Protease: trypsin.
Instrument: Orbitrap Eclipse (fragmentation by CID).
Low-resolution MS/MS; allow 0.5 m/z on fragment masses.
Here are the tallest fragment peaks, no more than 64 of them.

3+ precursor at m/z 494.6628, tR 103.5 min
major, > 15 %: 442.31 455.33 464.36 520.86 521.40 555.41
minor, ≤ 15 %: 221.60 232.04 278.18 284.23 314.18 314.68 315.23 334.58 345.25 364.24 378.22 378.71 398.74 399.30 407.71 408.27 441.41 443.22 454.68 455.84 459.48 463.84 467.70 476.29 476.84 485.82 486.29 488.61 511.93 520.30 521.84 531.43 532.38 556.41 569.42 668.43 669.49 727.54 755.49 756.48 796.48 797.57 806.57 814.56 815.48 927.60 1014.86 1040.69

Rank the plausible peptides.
{"[+304.2071]-LIPVSLLPLGR": "confident, 99%"}

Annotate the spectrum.
y4^2 221.60, y5^2 278.18, b3^2 314.68, y7^2 378.22, b5-H2O^2 398.74, b5^2 407.71, y4 442.31, y4+i 443.22, b6-H2O^2 455.33, b6^2 464.36, y9^2 476.29, b7-H2O^2 511.93, b7^2 520.86, b2 531.43, b2+i 532.38, y5 555.41, y5+i 556.41, y6 668.43, y6+i 669.49, b4 727.54, y7 755.49, y7+i 756.48, b5-H2O 796.48, b5-H2O+i 797.57, b5 814.56, b5+i 815.48, b6 927.60, b7 1040.69

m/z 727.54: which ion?
The annotation at m/z 727.54 is b4, which stands for the first 4 residues (LIPV), charge 1+.

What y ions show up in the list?
y4, y5, y6, y7 and y9.